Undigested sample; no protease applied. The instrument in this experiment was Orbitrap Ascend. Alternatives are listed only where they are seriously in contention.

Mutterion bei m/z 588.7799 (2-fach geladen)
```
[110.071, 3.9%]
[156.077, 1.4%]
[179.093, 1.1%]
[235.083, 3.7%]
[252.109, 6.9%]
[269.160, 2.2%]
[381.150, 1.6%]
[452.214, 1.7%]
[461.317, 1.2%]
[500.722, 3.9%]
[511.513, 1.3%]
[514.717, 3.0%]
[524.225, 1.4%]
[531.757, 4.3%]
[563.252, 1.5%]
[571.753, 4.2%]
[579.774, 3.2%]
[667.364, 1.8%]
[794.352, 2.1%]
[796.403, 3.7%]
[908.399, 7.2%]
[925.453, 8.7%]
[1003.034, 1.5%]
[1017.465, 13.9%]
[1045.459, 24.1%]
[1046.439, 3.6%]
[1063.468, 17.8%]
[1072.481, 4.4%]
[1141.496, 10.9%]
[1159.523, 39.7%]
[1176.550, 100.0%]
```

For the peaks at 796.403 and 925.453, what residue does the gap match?
Between the peaks lies a gap of 129.050, matching glutamate (E), for which the residue mass is 129.043.

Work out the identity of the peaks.
269.160 = y2 +HI, 667.364 = y5 +RQN, 796.403 = y6 +E, 925.453 = y7 +E, 531.757 = y8++ +H, 252.109 = b2 +NH, 381.150 = b3 +E, 794.352 = b6 +ERQ, 908.399 = b7 +N, 1045.459 = b8 +H, 235.083 = b2-NH3, 514.717 = b8-NH3++, 1017.465 = a8, 579.774 = p-H2O++, 1176.550 = p, 110.071 = imm H

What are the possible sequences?
NHEERQNHI (0.99)

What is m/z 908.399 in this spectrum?
The peak at m/z 908.399 is the ion b7, which here means the first 7 residues (NHEERQN), charge 1+.